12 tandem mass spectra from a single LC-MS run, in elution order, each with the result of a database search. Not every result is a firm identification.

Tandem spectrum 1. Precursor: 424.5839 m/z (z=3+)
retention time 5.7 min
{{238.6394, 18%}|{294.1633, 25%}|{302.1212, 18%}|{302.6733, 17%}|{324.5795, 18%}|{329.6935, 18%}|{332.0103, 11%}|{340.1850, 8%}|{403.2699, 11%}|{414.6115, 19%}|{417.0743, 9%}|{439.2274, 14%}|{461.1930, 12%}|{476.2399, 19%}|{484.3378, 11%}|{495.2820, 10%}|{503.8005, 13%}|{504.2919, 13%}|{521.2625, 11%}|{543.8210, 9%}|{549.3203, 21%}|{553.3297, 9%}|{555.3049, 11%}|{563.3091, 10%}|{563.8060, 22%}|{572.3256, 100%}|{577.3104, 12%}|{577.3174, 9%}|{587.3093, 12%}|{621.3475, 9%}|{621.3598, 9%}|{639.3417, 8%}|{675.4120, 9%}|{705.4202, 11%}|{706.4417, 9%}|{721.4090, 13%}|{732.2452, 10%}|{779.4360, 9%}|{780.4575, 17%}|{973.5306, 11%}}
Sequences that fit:
#1 KHRAQVIYTR (prob. 99%)
Peak labels: 238.64 = b4-NH3²⁺, 302.67 = b5-NH3²⁺, 439.23 = y3, 495.28 = y8-NH3²⁺, 503.80 = y8²⁺, 549.32 = b9²⁺, 563.31 = y9-H2O²⁺, 563.81 = y9-NH3²⁺, 572.33 = y9²⁺, 621.36 = b5, 779.44 = y6

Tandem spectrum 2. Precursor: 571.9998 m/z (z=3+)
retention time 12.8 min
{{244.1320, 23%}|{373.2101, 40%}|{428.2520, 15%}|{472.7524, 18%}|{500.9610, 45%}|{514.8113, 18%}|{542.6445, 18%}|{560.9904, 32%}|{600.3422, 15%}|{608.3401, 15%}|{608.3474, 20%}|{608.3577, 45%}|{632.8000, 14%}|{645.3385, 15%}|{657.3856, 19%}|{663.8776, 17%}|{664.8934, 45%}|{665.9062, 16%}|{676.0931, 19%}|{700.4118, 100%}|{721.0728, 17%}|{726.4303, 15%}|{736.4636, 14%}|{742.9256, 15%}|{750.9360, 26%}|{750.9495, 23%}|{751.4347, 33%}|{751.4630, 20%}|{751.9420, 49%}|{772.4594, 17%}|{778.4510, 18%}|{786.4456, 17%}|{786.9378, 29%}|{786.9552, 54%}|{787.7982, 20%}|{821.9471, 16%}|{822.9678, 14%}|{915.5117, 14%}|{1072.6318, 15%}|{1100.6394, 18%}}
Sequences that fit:
#1 AAATALATKSEKVVPEK (prob. 90%)
Peak labels: 373.21 = y3, 500.96 = y14³⁺, 608.35 = y11²⁺, 664.89 = y12²⁺, 700.41 = y13²⁺, 750.94 = y14²⁺, 751.43 = y14²⁺ isotope, 751.94 = y14²⁺ 2nd isotope, 786.45 = y15²⁺, 915.51 = y8

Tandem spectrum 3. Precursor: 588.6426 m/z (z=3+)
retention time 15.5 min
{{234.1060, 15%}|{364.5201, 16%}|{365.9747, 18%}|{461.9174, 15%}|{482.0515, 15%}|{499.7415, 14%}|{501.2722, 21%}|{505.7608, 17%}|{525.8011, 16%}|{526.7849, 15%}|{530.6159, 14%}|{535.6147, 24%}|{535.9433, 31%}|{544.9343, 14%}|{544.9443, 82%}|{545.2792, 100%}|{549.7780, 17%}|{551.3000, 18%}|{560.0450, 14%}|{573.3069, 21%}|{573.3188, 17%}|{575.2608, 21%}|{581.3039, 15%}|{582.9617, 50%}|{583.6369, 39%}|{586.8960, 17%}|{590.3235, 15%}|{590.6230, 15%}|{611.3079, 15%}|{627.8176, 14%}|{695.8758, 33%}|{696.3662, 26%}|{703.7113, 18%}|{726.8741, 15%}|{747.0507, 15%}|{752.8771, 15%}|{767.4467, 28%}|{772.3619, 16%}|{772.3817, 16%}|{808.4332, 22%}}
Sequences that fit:
#1 (-17.03)-QSLAKKQPQPYHNEL (prob. 60%)
Peak labels: 582.96 = prec-NH3³⁺, 726.87 = y12²⁺, 767.45 = b7, 772.36 = y6

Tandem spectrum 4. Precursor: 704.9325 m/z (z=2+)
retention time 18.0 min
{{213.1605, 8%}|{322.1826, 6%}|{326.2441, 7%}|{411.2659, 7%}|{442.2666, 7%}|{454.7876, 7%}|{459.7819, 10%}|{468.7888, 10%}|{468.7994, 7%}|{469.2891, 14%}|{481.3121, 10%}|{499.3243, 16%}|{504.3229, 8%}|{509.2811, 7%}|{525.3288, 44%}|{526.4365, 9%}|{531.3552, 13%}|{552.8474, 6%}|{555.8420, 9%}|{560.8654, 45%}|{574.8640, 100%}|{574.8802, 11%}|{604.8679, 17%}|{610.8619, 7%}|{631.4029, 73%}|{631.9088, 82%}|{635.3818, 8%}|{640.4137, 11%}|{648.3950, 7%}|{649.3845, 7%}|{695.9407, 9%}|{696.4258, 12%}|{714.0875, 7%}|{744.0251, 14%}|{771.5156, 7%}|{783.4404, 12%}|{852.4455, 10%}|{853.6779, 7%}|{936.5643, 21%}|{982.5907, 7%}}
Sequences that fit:
#1 LSVKAKTAHIVLE (prob. 99%)
Peak labels: 213.16 = int IV, 326.24 = int IVL, 411.27 = b4-NH3, 459.78 = b9-H2O²⁺, 468.79 = b9²⁺, 481.31 = b5-H2O, 499.32 = b5, 525.33 = b10²⁺, 574.86 = b11²⁺, 604.87 = y11²⁺, 631.40 = b12²⁺, 631.91 = b12²⁺ isotope, 648.40 = y12²⁺, 696.43 = prec-NH3²⁺, 936.56 = b9

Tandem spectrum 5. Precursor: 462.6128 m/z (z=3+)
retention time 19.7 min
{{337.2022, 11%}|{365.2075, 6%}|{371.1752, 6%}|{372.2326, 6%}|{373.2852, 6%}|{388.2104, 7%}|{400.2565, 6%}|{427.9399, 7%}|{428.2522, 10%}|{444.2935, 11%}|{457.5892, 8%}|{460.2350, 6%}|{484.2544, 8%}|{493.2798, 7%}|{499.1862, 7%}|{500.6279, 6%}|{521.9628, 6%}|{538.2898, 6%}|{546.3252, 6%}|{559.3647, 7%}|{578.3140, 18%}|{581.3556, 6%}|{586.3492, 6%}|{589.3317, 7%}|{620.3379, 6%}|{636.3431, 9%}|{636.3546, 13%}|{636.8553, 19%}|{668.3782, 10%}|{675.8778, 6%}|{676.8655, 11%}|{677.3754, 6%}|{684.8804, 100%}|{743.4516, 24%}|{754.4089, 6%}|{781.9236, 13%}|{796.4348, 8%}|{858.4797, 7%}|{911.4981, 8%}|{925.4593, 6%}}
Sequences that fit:
#1 SKIAKDPSWIIK (prob. 90%)
Peak labels: 372.23 = y6²⁺, 373.29 = y3, 400.26 = b4, 559.36 = y4, 743.45 = y6, 858.48 = y7

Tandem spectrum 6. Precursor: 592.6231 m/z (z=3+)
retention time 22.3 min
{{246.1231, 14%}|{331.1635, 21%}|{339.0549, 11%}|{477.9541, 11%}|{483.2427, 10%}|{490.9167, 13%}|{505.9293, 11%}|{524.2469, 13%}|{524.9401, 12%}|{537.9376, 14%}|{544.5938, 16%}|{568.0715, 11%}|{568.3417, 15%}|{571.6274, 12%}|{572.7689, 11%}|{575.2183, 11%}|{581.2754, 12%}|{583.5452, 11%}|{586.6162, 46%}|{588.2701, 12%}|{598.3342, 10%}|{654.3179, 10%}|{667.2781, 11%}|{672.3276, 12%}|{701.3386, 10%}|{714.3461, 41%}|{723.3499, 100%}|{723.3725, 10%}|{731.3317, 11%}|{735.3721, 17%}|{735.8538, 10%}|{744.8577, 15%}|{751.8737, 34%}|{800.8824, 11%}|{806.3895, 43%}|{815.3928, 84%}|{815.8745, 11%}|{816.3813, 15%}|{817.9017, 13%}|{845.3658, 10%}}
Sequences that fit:
#1 SWWDRNLGKGGSTPSQ (prob. 90%)
Peak labels: 246.12 = a2, 331.16 = y3, 575.22 = b4, 586.62 = prec-H2O³⁺, 714.35 = b13-H2O²⁺, 723.35 = b13²⁺, 731.33 = b5, 751.87 = y14²⁺, 806.39 = b15-H2O²⁺, 815.39 = b15²⁺, 845.37 = b6

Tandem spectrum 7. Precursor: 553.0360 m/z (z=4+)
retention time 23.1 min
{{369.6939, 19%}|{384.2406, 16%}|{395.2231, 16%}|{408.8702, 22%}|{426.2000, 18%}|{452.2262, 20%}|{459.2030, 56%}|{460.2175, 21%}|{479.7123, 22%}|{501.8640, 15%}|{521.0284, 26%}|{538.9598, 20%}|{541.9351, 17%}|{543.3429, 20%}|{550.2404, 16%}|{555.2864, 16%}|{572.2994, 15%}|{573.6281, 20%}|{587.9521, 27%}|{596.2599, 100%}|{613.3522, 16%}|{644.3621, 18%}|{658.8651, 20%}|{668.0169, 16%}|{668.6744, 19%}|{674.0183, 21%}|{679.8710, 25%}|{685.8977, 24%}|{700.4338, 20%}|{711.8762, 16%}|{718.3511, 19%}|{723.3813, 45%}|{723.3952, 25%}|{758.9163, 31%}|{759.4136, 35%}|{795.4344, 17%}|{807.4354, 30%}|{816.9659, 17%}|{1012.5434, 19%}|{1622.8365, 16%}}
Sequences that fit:
#1 (+42.01)-MERHPASASSRQELGRLLE (prob. 90%)
Peak labels: 426.20 = b7²⁺, 459.20 = b3, 596.26 = b4, 644.36 = y11²⁺, 679.87 = y12²⁺, 700.43 = y6, 723.40 = y13²⁺, 758.92 = y14²⁺, 759.41 = y14²⁺ isotope, 807.44 = y15²⁺

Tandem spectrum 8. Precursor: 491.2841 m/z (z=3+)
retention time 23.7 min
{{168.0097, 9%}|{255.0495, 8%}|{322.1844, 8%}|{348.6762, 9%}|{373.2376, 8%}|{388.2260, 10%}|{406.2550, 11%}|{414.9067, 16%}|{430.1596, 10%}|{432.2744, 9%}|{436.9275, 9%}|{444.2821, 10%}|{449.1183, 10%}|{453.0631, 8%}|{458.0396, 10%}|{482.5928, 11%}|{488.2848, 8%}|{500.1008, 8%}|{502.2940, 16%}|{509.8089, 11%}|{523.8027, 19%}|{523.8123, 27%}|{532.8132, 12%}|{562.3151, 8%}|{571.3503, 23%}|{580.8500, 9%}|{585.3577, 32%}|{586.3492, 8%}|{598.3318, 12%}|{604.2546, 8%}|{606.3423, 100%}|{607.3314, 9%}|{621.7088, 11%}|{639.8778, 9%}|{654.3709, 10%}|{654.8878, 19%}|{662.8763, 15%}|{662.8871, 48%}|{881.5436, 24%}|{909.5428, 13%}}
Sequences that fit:
#1 FLAHKRGLFVHF (prob. 90%)
Peak labels: 502.29 = y8²⁺, 562.32 = y9-NH3²⁺, 585.36 = b10²⁺, 606.34 = y10²⁺, 654.37 = y11-NH3²⁺, 662.89 = y11²⁺

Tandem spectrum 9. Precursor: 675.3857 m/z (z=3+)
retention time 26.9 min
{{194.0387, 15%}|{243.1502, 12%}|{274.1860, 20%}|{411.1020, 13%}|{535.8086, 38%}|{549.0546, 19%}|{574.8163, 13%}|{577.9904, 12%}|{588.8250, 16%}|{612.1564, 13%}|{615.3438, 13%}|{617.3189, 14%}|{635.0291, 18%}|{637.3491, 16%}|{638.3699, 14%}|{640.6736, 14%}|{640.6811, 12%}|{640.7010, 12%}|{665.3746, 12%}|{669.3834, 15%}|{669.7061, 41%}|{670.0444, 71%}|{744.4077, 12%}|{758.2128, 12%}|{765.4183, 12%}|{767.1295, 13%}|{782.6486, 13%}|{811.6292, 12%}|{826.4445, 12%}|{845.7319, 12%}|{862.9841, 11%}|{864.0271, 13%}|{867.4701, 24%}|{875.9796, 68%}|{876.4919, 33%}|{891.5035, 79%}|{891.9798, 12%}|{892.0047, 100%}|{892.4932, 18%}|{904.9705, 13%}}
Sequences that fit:
#1 NKGAKNILDVARQLNDVR (prob. 90%)
Peak labels: 274.19 = y2, 535.81 = y9²⁺, 669.38 = prec-H2O³⁺, 669.71 = prec-NH3³⁺, 670.04 = prec-NH3³⁺ isotope, 744.41 = y6, 862.98 = y15²⁺, 867.47 = b16-NH3²⁺, 875.98 = b16²⁺, 891.50 = y16²⁺, 892.00 = y16²⁺ isotope

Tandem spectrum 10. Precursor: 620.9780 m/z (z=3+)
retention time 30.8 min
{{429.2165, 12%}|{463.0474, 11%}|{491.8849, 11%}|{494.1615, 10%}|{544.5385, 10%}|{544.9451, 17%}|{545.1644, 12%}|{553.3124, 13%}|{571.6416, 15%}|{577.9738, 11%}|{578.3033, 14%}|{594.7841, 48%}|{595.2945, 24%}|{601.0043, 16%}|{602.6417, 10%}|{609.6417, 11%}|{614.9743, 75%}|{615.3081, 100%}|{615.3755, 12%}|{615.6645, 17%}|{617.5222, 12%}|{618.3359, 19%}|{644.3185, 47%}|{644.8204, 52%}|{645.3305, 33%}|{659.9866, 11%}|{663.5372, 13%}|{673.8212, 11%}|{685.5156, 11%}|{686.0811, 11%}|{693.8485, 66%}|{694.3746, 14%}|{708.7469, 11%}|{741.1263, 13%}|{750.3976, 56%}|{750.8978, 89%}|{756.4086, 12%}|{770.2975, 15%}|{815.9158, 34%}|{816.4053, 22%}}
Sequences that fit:
#1 ETMLVVHMPRFRTED (prob. 90%)
Peak labels: 594.78 = y9²⁺, 614.97 = prec-H2O³⁺, 615.31 = prec-H2O³⁺ isotope, 644.32 = y10²⁺, 644.82 = y10²⁺ isotope, 693.85 = y11²⁺, 750.40 = y12²⁺, 750.90 = y12²⁺ isotope, 815.92 = y13²⁺

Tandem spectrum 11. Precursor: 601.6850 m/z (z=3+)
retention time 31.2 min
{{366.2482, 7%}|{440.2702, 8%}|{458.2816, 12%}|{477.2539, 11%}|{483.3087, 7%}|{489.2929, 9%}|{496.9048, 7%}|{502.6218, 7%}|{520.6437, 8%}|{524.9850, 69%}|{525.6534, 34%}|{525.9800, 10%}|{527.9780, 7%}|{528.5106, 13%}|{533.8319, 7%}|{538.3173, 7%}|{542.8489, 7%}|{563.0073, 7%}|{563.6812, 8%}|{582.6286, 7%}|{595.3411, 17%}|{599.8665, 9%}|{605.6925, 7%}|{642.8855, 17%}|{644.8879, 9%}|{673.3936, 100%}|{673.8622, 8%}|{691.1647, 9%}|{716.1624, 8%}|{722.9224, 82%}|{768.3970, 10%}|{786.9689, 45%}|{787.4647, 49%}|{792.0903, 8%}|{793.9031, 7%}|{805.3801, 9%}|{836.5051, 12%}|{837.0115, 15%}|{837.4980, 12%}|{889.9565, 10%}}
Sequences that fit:
#1 MVKVGVNGFGRIGRLVT (prob. 90%)
Peak labels: 440.27 = b4-H2O, 458.28 = b4, 524.99 = y15³⁺, 538.32 = y10²⁺, 595.34 = y11²⁺, 644.89 = y12²⁺, 673.39 = y13²⁺, 722.92 = y14²⁺, 768.40 = b8-NH3, 786.97 = y15²⁺, 787.46 = y15²⁺ isotope, 836.51 = y16²⁺, 837.01 = y16²⁺ isotope

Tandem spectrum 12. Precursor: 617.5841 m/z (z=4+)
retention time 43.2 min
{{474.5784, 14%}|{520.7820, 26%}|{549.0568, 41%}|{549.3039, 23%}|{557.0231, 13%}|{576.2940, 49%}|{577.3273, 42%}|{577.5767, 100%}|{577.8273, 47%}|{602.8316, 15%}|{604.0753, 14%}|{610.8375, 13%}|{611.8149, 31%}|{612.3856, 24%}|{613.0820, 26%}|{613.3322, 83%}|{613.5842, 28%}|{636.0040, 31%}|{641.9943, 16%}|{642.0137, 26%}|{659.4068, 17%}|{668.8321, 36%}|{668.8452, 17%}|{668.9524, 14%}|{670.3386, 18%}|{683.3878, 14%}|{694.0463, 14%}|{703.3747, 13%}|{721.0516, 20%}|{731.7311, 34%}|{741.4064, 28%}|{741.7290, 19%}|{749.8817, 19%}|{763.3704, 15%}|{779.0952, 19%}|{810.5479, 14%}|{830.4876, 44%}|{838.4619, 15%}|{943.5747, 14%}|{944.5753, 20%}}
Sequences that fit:
#1 RMFDRIFGQANTSLKRWLLD (prob. 90%)
Peak labels: 576.29 = b9²⁺, 611.81 = b10²⁺, 613.08 = prec-H2O⁴⁺, 613.33 = prec-NH3⁴⁺, 613.58 = prec-NH3⁴⁺ isotope, 668.83 = b11²⁺, 703.37 = b17³⁺, 830.49 = y6, 943.57 = y7

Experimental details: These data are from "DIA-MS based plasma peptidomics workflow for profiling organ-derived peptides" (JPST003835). Sampled organism(s): Mus musculus. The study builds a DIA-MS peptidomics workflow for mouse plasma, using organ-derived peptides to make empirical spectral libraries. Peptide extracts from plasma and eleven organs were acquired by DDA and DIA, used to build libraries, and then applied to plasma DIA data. Sample details: material: liver; extract: endogenous peptide extract. Was there a digestion step? No, the peptides were measured without protease treatment. Measured on timsTOF HT.